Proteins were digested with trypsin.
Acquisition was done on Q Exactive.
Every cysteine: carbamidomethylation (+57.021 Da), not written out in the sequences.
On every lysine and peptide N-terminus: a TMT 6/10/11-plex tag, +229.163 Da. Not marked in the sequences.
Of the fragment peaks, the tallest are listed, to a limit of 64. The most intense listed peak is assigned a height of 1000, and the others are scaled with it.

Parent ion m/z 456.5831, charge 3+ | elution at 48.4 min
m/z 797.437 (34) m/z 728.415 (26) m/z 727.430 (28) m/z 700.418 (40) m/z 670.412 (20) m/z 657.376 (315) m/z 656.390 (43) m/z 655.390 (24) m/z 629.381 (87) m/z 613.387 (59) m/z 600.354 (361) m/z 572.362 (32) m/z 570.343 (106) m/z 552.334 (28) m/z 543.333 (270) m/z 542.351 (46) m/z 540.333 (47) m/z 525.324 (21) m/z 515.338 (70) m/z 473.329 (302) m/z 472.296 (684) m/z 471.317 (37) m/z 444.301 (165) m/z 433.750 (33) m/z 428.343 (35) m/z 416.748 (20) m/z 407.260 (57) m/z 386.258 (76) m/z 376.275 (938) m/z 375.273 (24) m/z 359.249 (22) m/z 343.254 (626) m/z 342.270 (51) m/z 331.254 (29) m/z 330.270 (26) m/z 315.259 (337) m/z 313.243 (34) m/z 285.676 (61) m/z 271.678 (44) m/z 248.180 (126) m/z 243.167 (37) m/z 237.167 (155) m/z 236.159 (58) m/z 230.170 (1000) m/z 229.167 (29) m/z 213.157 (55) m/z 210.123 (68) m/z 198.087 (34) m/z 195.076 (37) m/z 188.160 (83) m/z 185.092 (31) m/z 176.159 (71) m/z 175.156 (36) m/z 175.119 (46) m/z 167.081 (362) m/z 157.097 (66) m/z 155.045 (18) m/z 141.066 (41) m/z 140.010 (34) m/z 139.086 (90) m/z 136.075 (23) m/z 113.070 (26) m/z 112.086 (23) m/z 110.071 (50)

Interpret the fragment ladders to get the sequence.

Precursor record: m/z 456.5831 | charge 3+ | neutral mass 1366.727 Da.

We read the b series from the N-terminus, starting from a proton (1.007):
b1 343.254: +342.247 = L/I with the terminal +229.16
b2 472.296: +129.042 = E
b3 543.333: +71.037 = A
b4 600.354: +57.021 = G
b5 657.376: +57.022 = G
b6 728.415: +71.039 = A
Remaining mass between the last b ion and MH+ - H2O: 621.31 = an unread stretch

What the steps support is LEAGGA[621.31]; they leave the rest open. Each L may be isoleucine.

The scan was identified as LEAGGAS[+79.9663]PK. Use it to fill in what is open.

- S[+79.9663]PK[+229.1629]: calculated 621.309, observed 621.31
The whole peptide comes to 1366.726 Da, against 1366.727 measured.

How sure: 99%
Fragment matches: 230.17 is whole tag; 237.17 is y2^2; 271.68 is y3-98^2; 315.26 is a1; 343.25 is b1; 359.25 is y1-17; 376.28 is y1; 444.30 is a2; 472.30 is b2; 473.33 is y2; 515.34 is a3; 525.32 is b3-18; 542.35 is y3-98; 543.33 is b3; 572.36 is a4; 600.35 is b4; 613.39 is y4-98; 629.38 is a5; 657.38 is b5; 670.41 is y5-98; 700.42 is a6; 727.43 is y6-98; 728.42 is b6; 797.44 is b7-98